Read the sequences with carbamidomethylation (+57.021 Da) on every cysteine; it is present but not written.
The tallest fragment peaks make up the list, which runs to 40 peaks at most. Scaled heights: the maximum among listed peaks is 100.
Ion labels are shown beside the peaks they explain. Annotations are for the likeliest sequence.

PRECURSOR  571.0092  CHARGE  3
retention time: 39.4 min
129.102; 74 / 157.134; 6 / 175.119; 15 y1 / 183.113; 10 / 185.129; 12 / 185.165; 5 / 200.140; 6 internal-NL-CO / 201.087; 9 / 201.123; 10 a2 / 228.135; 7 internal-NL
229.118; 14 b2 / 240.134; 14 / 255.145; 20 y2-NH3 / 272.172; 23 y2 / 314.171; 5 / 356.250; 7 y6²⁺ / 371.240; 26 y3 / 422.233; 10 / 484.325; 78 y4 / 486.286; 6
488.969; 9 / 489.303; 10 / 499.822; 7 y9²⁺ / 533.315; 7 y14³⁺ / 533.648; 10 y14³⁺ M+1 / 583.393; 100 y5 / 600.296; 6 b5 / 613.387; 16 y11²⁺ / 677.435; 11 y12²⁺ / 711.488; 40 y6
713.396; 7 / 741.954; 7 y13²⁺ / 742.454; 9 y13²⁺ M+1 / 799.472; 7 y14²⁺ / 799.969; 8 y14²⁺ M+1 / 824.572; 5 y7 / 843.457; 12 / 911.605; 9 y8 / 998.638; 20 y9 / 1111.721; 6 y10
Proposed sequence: IDEKNLSSIKVIVPR
Match confidence: high
Competing matches: -
PTMs: none
Elemental formula: C76H135N21O23
Precursor error: +1.1 ppm
Backbone bonds with an ion: 14 of 14
Protein match: Purine nucleoside phosphorylase LACC1 (LACC1, Q8IV20)
Neutral mass: 1710.006 Da

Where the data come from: Sampled organism(s): Homo sapiens. The digest was prepared with trypsin. The technique used to fragment the peptides was HCD.